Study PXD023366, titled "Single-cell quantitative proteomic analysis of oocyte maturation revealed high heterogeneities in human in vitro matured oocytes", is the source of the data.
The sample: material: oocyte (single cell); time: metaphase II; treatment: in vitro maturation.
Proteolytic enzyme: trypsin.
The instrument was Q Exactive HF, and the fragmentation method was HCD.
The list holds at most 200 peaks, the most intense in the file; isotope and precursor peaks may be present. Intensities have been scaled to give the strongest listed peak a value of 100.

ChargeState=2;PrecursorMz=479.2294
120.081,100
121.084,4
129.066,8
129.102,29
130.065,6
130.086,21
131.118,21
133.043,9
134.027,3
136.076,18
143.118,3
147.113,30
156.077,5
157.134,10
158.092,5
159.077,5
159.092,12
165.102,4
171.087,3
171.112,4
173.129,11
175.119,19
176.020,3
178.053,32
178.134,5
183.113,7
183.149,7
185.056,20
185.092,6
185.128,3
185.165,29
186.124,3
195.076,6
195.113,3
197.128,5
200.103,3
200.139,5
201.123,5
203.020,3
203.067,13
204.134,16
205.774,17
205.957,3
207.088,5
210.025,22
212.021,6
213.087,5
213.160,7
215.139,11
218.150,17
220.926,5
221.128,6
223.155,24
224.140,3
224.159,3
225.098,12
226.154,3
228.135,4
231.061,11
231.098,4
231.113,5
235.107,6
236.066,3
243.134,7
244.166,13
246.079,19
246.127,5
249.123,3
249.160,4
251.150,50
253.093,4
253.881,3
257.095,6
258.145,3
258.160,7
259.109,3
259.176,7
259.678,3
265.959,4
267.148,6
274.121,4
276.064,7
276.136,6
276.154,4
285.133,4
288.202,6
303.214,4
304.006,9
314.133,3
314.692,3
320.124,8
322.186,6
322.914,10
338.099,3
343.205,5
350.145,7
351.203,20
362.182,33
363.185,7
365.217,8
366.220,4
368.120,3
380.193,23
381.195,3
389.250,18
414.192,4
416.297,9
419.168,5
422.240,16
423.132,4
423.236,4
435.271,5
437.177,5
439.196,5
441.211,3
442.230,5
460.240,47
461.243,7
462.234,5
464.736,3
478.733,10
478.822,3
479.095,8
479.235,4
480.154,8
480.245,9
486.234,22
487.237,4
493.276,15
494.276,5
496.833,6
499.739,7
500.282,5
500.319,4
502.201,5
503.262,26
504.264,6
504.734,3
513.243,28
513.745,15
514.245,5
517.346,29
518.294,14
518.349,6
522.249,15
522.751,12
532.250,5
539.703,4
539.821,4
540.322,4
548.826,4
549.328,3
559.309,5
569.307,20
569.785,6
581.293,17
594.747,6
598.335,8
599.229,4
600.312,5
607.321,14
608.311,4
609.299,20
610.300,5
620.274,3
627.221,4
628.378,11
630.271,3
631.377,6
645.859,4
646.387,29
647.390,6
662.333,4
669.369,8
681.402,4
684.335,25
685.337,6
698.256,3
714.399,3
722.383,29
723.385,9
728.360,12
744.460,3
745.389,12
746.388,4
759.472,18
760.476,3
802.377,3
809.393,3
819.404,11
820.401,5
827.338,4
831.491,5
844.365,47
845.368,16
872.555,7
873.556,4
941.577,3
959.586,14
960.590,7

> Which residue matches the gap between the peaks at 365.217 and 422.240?
It works out to 57.023, which fits glycine (G) (residue mass 57.021).

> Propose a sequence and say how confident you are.
IC[Carbamidomethyl]DFGFAK
Conf.: 0.98
Other contenders: nothing close

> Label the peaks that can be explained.
| m/z | ion |
|---|---|
| 120.081 | immonium F |
| 121.084 | immonium F isotope |
| 129.102 | y1-H2O |
| 130.086 | y1-NH3 |
| 133.043 | immonium C(cam) |
| 147.113 | y1 |
| 200.139 | y2-H2O |
| 201.123 | y2-NH3 |
| 218.150 | y2 |
| 246.127 | a2 |
| 274.121 | b2 |
| 365.217 | y3 |
| 366.220 | y3 isotope |
| 422.240 | y4 |
| 569.307 | y5 |
| 684.335 | y6 |
| 685.337 | y6 isotope |
| 827.338 | y7-NH3 |
| 844.365 | y7 |
| 845.368 | y7 isotope |

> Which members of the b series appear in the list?
b2.